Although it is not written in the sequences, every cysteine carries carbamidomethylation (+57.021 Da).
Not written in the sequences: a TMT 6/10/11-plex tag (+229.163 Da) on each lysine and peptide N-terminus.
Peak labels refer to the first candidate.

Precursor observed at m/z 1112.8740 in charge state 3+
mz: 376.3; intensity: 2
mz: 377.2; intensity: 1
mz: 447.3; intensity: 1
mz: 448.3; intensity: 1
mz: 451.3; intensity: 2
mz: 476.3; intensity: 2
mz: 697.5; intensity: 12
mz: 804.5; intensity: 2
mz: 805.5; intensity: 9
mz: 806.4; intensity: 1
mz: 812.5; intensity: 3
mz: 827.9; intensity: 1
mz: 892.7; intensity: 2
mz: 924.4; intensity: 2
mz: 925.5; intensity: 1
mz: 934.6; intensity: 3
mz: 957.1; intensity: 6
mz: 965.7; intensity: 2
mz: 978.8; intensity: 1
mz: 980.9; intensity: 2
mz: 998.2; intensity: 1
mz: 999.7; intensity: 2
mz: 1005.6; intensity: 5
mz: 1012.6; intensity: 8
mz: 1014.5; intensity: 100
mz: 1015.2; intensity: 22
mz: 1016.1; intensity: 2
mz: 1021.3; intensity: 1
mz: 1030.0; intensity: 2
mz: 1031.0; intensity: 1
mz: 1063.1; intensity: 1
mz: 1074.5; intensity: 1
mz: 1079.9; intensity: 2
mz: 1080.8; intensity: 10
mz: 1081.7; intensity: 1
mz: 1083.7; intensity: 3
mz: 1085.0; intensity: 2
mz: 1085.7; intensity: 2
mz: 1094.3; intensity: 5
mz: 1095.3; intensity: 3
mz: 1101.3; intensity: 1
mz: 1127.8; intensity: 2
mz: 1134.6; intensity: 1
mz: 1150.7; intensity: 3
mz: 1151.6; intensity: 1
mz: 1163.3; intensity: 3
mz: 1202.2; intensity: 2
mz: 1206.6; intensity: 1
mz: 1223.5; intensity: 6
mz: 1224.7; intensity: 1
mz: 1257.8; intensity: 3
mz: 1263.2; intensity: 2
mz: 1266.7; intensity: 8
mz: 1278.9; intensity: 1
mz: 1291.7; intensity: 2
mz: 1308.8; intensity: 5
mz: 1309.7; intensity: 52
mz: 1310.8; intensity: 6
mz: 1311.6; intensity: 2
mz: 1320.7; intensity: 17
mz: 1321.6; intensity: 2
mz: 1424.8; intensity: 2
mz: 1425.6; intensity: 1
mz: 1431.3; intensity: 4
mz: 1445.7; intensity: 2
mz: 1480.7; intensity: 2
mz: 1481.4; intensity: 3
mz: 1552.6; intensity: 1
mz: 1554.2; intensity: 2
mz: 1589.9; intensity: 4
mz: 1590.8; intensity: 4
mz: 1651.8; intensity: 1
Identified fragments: 1014.5 b15²⁺, 1309.7 y10, 1320.7 b21²⁺, 697.5 y4, 805.5 b5, 1266.7 y20²⁺, 1012.6 y7, 1310.8 y10 13C, 957.1 b14²⁺, 1094.3 y17²⁺, 1005.6 b15-H2O²⁺, 1431.3 y23²⁺, 934.6 b6, 1083.7 y8, 1150.7 b8, 1163.3 b18²⁺, 812.5 y5, 1257.8 y20-H2O²⁺, 1030.0 y16²⁺, 1291.7 y10-H2O, 1202.2 y19²⁺, 1151.6 b8 13C, 806.4 b5 13C
Best match: FVTLDESEQGYREEDPEASIDSYAK (99%)
Formula: C140[13C]8H224N32[15N]2O53
Calculated monoisotopic mass: 3335.6087 Da
Intensity explained: 69%
Bonds covered: 11 of 24
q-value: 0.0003
Protein match: Carnitine O-palmitoyltransferase 1, liver isoform (Cpt1a, P32198)
Species: Rattus norvegicus

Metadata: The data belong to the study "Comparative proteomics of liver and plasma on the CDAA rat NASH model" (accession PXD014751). The biological material was derived from Rattus norvegicus. The sample: strain: Han Wistar (RjHan:WI); time: 12 weeks on diet; diet: CDAA and CSAA animals mixed in one TMT plex. The proteins had been digested by trypsin. The mass spectrometer used was Orbitrap Fusion Lumos, with CID as the fragmentation method. Fragment masses are of low resolution, good to about 0.5 m/z.